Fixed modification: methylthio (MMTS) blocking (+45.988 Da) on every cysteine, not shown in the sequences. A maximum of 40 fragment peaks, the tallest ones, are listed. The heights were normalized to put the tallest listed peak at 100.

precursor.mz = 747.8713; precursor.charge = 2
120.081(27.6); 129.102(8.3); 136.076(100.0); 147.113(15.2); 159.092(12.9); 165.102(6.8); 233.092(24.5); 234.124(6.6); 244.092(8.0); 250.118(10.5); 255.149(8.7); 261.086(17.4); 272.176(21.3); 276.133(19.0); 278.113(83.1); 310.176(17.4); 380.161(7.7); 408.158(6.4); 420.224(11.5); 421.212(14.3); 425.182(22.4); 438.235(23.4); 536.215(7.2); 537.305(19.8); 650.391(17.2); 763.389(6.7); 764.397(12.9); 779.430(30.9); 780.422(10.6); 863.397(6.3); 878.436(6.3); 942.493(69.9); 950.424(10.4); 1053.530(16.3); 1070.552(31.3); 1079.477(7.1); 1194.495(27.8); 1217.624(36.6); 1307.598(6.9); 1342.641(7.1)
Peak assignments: {"147.11": "y1", "310.18": "y2", "438.24": "y3", "537.31": "y4", "650.39": "y5", "779.43": "y6", "942.49": "y7", "1070.55": "y8", "1217.62": "y9", "278.11": "b2", "425.18": "b3", "129.10": "y1-18", "420.22": "y3-18", "421.21": "y3-17", "1053.53": "y8-17", "261.09": "b2-17", "408.16": "b3-17", "536.22": "b4-17", "250.12": "a2", "276.13": "int. FQ", "120.08": "immonium F", "136.08": "immonium Y"}
Leading candidate: YNFQYELVQYK
ID confidence: firm, 99%
Monoisotopic mass: 1493.7191 Da; Precursor error: +6.0 ppm; Intensity explained: 75%; Bond coverage: 9 of 10; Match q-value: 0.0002; Neutral mass: 1493.728 Da; Residues whose order the peaks leave open: Y1-N2

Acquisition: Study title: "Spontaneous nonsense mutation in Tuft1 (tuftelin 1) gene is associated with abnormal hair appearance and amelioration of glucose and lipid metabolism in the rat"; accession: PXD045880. This sample is of Rattus norvegicus origin. Sample conditions: strain: BXH6 recombinant inbred; material: liver; genotype: wild type. Proteins were proteolysed with trypsin. Which instrument and fragmentation? Orbitrap Exploris 480 and HCD.